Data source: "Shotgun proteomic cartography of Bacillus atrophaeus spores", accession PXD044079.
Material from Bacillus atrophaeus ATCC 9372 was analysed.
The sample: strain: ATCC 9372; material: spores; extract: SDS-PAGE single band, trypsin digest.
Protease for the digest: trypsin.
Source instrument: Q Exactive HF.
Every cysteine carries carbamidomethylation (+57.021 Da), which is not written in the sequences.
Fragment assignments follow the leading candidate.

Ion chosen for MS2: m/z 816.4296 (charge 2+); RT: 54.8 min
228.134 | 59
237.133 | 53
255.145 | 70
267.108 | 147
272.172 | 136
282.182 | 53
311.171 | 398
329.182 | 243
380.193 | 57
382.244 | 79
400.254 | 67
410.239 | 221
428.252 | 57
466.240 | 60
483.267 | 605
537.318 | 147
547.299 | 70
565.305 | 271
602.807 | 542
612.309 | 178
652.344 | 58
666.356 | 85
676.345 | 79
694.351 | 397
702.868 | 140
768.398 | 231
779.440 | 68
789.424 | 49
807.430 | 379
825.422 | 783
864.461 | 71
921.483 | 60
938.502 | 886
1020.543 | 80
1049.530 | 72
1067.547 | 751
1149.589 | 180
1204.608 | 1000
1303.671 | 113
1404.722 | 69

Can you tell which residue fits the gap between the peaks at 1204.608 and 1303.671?
The match is valine (V): gap 99.063, residue mass 99.068.

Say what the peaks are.
272.172	y2
483.267	y4
612.309	y5
768.398	y7
825.422	y8
938.502	y9
1067.547	y10
1204.608	y11
602.807	y11 2+
1303.671	y12
652.344	y12 2+
1404.722	y13
702.868	y13 2+
228.134	b3
329.182	b4
428.252	b5
565.305	b6
694.351	b7
807.430	b8
864.461	b9
921.483	b10
1020.543	b11
1149.589	b12
255.145	y2-NH3
466.240	y4-NH3
1049.530	y10-H2O
311.171	b4-H2O
410.239	b5-H2O
547.299	b6-H2O
676.345	b7-H2O
789.424	b8-H2O
400.254	a5
537.318	a6
666.356	a7
779.440	a8
237.133	int(VH)
267.108	int(HE)
380.193	int(HEL)

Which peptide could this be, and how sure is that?
AGVTVHELGGVEPNPR, probability 99%

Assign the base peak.
The ion observed at m/z 1204.608 is y11. It represents the last 11 residues (HELGGVEPNPR), charge 1+.